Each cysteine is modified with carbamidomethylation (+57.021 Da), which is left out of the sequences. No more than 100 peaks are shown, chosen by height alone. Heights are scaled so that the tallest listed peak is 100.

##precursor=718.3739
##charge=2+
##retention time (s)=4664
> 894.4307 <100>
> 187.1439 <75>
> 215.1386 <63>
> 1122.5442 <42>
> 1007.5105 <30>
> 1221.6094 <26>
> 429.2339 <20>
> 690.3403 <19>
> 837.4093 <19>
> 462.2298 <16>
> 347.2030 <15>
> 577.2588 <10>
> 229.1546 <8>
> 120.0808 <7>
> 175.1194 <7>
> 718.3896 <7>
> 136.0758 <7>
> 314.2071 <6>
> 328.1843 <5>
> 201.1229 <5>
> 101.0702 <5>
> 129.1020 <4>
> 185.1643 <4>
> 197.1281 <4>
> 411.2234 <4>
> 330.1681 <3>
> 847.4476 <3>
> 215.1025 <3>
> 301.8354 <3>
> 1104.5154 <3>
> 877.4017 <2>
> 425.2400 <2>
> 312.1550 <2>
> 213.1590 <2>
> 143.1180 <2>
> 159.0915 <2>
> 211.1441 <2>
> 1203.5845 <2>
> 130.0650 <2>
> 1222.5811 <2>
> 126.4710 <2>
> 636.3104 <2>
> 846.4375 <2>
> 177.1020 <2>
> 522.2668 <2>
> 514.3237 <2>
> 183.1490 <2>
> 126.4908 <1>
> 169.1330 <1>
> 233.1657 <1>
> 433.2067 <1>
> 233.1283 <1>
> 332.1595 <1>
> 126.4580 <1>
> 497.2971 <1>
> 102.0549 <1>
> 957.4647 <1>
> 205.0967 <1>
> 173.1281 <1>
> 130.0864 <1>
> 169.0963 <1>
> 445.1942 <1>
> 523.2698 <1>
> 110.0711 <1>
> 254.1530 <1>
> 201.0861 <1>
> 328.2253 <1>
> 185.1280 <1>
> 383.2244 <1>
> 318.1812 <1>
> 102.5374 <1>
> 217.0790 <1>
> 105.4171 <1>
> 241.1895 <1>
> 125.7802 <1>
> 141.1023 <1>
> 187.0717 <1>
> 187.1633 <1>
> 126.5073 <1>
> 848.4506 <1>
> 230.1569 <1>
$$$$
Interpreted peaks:
175.1194: y1
347.2030: y3
462.2298: y4
577.2588: y5
690.3403: y6
837.4093: y7
894.4307: y8
1007.5105: y9
1122.5442: y10
1221.6094: y11
215.1386: b2
314.2071: b3
429.2339: b4
877.4017: y8-NH3
197.1281: b2-H2O
411.2234: b4-H2O
187.1439: a2
177.1020: GF-CO internal
185.1643: LV-CO internal
205.0967: GF internal
213.1590: LV internal
215.1025: VD internal
318.1812: IGF internal
328.1843: LVD internal
433.2067: DIGF internal
445.1942: LDDT internal
120.0808: Imm-F
Proposed peptide: TLVDIGFLDDTAR
Probability correct: 0.99
Chemical formula: C63H102N16O22
Calculated mass: 1434.7355 Da
Cleavages seen: 10 of 12
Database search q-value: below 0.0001
Taxon: Sordaria macrospora
Measured neutral mass: 1434.733 Da

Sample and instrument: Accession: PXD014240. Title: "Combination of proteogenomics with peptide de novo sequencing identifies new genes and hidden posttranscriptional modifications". In terms of species, the sample is from Sordaria macrospora. Conditions of this sample: strain: R19027 (wild type); genotype: wild type; genome: PRJNA391581; material: mycelium; time: 7 days; medium: BMM liquid medium; method: trypsin digestion, pH 8. The digesting enzyme was trypsin.